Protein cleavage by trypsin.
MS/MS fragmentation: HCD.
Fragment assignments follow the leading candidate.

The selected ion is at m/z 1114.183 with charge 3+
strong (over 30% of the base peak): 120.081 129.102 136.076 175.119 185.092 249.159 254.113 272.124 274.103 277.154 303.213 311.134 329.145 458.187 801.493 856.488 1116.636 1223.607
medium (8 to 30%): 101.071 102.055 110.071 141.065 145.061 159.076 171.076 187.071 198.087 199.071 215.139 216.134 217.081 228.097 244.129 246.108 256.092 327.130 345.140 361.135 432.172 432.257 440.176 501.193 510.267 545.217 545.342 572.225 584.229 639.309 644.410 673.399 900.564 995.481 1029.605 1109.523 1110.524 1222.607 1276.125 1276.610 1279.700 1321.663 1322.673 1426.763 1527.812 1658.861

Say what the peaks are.
y1 = 175.119, y2 = 303.213, y3 = 432.257, y4 = 545.342, y5 = 673.399, y6 = 801.493, y7 = 900.564, y8 = 1029.605, y9 = 1116.636, y10 = 1279.700, y11 = 1426.763, y12 = 1527.812, y13 = 1658.861, b2 = 185.092, b3 = 272.124, b4 = 329.145, b5 = 458.187, b6 = 545.217, b3-H2O = 254.113, b4-H2O = 311.134, b5-H2O = 440.176, b7-H2O = 584.229, a3 = 244.129, AS-H2O internal = 141.065, SG internal = 145.061, AS internal = 159.076, GE internal = 187.071, ES-H2O internal = 199.071, ES internal = 217.081, SGT-H2O internal = 228.097, SGT internal = 246.108, SGE-H2O internal = 256.092, SGE internal = 274.103, ASGE internal = 345.140, SGES internal = 361.135, imm(Q) = 101.071, imm(E) = 102.055, imm(F) = 120.081, imm(Y) = 136.076

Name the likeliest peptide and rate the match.
(ac)-AASGESGTSGGGGSTEEAFMTFYSEVKQIEKR (0.99)